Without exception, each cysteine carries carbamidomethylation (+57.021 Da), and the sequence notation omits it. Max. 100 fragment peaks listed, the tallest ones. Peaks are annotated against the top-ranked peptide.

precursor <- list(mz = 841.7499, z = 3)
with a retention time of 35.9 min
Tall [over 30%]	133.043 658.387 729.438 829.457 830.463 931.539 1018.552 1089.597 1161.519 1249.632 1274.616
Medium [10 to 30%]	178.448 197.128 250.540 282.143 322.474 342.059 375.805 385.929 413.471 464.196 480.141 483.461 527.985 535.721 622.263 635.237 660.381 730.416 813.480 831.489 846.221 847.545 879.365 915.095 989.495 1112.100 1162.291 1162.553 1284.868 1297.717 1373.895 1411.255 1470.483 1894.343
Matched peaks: y6 at 658.387, y7 at 729.438, y8 at 830.463, y9 at 931.539, y10 at 1018.552, y11 at 1089.597, y12 at 1249.632, b9 at 829.457, b10 at 989.495, b12 at 1161.519, b13 at 1274.616, internal PV at 197.128, Imm-C(cam) at 133.043
Peptide call: VSSSRGGVVCGDLCASTTAPVVSTR [very likely]
PTMs: only the fixed ones
Precursor error: +2.4 ppm
From protein: Keratin, type II cuticular Hb6 (KRT86, O43790)
Residues: 428-452
Order taken from the database: V1-V9, G11-D12, P20-R25

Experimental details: In terms of species, the sample is from Homo sapiens. Fragmentation was carried out by HCD.